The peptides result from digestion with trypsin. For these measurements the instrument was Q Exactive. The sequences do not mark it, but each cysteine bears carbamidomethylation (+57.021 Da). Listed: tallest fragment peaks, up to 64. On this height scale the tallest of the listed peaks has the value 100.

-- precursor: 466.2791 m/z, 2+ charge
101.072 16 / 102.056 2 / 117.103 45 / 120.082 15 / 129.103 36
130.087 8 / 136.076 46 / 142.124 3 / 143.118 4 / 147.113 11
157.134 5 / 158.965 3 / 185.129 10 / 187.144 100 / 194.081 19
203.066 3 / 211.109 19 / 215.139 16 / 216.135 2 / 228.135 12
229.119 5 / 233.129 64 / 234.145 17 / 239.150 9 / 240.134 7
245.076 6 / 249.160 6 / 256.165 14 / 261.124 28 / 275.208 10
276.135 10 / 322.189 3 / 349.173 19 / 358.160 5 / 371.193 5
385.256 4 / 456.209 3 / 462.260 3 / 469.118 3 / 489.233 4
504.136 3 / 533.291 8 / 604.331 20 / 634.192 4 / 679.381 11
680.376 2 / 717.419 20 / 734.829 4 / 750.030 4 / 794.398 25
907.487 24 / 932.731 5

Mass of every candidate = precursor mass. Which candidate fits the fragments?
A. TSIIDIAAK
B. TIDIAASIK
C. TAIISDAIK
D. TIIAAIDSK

TIIAAIDSK (D). Matched fragment ions of the b and y series: 1 for A, 3 for B, 2 for C and 8 for D.

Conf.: secure, 99%
Fragment annotation:
129.10 y1-H2O
130.09 y1-NH3
147.11 y1
187.14 a2
215.14 b2
216.14 y2-H2O
234.15 y2
256.17 internal IAA
349.17 y3
371.19 internal AAID
462.26 y4
533.29 y5
604.33 y6
717.42 y7